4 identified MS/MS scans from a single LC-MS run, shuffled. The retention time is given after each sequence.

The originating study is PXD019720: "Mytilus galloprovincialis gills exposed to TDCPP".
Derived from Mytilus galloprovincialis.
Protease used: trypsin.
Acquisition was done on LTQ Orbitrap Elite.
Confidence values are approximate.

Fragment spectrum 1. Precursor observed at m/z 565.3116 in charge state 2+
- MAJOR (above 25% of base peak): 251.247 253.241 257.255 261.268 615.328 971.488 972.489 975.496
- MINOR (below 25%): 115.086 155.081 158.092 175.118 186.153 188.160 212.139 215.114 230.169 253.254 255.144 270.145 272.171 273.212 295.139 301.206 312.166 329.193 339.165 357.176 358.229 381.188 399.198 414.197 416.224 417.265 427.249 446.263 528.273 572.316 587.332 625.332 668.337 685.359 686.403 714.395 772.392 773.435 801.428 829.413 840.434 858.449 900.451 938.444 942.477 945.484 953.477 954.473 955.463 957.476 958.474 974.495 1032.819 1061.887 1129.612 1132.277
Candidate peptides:
1) [+229.1629]-AGSP[+15.9949]GVSGPR (0.90)
Fragment ions: b5 = 615.328 | y9 = 829.413 | a6 = 686.403 | intact tag = 230.169 | y2-NH3 = 255.144 | b6 = 714.395 | y3-NH3 = 312.166 | b8 = 858.449 | b7 = 801.428 | precursor = 1129.612 | y7 = 685.359 | y7-NH3 = 668.337 | a3 = 417.265 | y4-NH3 = 399.198 | b1 = 301.206 | y1 = 175.118 | a1 = 273.212 | a7 = 773.435 | y3 = 329.193 | b2 = 358.229 | y8 = 772.392 | y1-NH3 = 158.092 | internal-SP[+15.9949]GV = 357.176 | y4 = 416.224 | b8-H2O = 840.434 | y2 = 272.171 | a5 = 587.332 | internal-P[+15.9949]GV = 270.145 | b3-H2O = 427.249 | y6 = 572.316 | internal-P[+15.9949]GVSG = 414.197
RT (min): 29.0

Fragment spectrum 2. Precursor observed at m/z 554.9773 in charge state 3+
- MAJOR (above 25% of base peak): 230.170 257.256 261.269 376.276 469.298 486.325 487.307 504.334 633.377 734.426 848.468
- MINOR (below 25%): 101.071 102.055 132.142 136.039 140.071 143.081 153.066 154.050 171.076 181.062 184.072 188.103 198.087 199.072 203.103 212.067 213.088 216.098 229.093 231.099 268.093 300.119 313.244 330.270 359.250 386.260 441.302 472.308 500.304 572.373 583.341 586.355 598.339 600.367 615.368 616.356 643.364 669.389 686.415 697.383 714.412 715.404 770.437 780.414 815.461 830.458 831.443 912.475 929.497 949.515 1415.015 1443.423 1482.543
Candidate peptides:
1) QK[+229.1629]NNTNTEQK[+229.1629] (0.99)
Fragment ions: y2 = 504.334 | intact tag = 230.170 | y1 = 376.276 | y3 = 633.377 | y4 = 734.426 | y5 = 848.468 | b2 = 486.325 | y2-NH3 = 487.307 | b2-NH3 = 469.298 | b3-NH3 = 583.341 | b4-NH3 = 697.383 | b3 = 600.367 | y5-NH3 = 831.443 | y3-H2O = 615.368 | a1 = 101.071 | b4 = 714.412 | internal-NT = 216.098 | y5-H2O = 830.458 | internal-TE-CO = 203.103 | internal-NN = 229.093 | internal-NT-H2O = 198.087 | b5 = 815.461 | y3-NH3 = 616.356 | a3 = 572.373 | b6-NH3 = 912.475 | internal-K[+229.1629]N = 472.308 | internal-K[+229.1629]NN = 586.355 | internal-TE-H2O = 213.088 | b6 = 929.497 | y6 = 949.515 | y1-NH3 = 359.250 | internal-NT-CO = 188.103 | Imm-E = 102.055 | internal-TE = 231.099 | a4 = 686.415
RT (min): 18.3

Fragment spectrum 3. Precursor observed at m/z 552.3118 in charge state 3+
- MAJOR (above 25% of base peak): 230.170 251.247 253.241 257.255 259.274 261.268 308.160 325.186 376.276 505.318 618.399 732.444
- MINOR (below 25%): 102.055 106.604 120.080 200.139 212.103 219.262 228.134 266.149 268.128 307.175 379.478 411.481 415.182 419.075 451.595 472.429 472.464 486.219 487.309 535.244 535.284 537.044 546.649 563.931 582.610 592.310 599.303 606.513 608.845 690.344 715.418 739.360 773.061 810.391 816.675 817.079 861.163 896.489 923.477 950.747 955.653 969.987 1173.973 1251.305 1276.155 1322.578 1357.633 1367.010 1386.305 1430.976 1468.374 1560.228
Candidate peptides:
1) NPLPSTEAINLEK[+229.1629] (0.99)
Fragment ions: y2 = 505.318 | y1 = 376.276 | y4 = 732.444 | intact tag = 230.170 | y3 = 618.399 | b3-NH3 = 308.160 | b3 = 325.186 | Imm-E = 102.055 | internal-PSTEA = 486.219 | y4-NH3 = 715.418 | y2-H2O = 487.309 | internal-PSTE = 415.182 | b2 = 212.103 | b9 = 923.477 | b6-H2O = 592.310 | b8 = 810.391 | b7 = 739.360 | b3-H2O = 307.175 | internal-PSTEAI = 599.303
RT (min): 119.3

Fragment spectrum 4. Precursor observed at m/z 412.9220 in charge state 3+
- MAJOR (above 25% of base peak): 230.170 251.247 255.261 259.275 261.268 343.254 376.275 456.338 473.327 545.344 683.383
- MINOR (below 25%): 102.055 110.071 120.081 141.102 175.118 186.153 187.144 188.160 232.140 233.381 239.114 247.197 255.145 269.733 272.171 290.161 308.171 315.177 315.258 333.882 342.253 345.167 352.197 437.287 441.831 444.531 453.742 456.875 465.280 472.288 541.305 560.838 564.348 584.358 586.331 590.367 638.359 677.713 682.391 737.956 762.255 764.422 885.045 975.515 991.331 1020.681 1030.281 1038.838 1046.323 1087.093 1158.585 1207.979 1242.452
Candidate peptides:
1) HTLIVAEPK[+229.1629] (0.99)
Fragment ions: intact tag = 230.170 | y2 = 473.327 | y1 = 376.275 | b4 = 465.280 | b2 = 239.114 | Imm-H = 110.071 | Imm-E = 102.055 | b7 = 764.422 | b3 = 352.197 | a4 = 437.287 | y3-H2O = 584.358 | b5 = 564.348
RT (min): 60.7